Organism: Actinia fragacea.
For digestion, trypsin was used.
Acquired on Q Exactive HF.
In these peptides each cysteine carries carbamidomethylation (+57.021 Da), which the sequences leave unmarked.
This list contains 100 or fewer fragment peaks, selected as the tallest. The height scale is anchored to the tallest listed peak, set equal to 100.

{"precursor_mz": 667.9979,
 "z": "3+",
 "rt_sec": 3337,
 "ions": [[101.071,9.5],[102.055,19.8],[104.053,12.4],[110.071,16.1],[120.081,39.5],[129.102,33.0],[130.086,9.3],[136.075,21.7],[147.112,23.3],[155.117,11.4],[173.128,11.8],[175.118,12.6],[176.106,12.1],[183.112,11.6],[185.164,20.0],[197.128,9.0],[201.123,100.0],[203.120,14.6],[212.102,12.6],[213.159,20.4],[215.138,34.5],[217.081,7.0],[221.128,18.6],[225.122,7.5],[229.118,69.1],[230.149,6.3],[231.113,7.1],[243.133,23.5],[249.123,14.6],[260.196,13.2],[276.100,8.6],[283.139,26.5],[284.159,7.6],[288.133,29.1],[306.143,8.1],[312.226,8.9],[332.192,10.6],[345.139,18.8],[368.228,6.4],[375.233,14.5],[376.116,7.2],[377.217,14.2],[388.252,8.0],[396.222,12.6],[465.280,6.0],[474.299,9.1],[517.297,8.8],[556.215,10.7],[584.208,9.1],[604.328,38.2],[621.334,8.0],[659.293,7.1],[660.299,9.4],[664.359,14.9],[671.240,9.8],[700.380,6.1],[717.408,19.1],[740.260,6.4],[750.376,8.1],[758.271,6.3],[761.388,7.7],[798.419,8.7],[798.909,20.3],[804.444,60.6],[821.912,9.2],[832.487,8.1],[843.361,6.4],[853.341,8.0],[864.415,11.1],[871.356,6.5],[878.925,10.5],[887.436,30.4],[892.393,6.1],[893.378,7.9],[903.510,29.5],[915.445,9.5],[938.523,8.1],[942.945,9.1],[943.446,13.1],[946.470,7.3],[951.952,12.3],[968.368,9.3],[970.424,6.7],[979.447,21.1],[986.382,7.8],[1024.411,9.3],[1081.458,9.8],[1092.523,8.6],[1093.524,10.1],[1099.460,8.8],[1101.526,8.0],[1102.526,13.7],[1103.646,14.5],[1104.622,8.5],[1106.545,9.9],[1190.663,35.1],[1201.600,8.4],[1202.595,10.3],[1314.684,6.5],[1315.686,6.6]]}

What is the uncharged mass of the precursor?
The expression (m/z − 1.00728) × 3 evaluates to 2000.972 Da.

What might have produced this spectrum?
VEMEDAHSSIVSLSEQLK, probability 0.99

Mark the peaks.
201.123 is a2, 229.118 is b2, 804.444 is y7, 604.328 is y5, 1190.663 is y11, 129.102 is y1-H2O, 887.436 is y16^2+, 903.510 is y8, 147.112 is y1, 213.159 is IV internal, 185.164 is IV-CO internal, 102.055 is E immonium, 717.408 is y6, 345.139 is SEQ internal, 110.071 is H immonium, 664.359 is y12^2+, 260.196 is y2, 943.446 is y17-NH3^2+, 104.053 is M immonium, 951.952 is y17^2+, 878.925 is y16-NH3^2+, 1081.458 is b10-H2O, 101.071 is Q immonium, 130.086 is y1-NH3, 968.368 is b9-H2O, 821.912 is y15^2+, 942.945 is y17-H2O^2+, 517.297 is y4, 1099.460 is b10, 388.252 is y3, 986.382 is b9, 376.116 is MED internal, 217.081 is SE internal, 700.380 is y6-NH3
Another precursor seems to contribute: ELLDNEM[Oxidation]VSLR, 2+, precursor 667.84. Ions: 175.118 is y1, 243.133 is b2, 375.233 is y3, 474.299 is y4, 621.334 is y5, 750.376 is y6, 979.447 is y8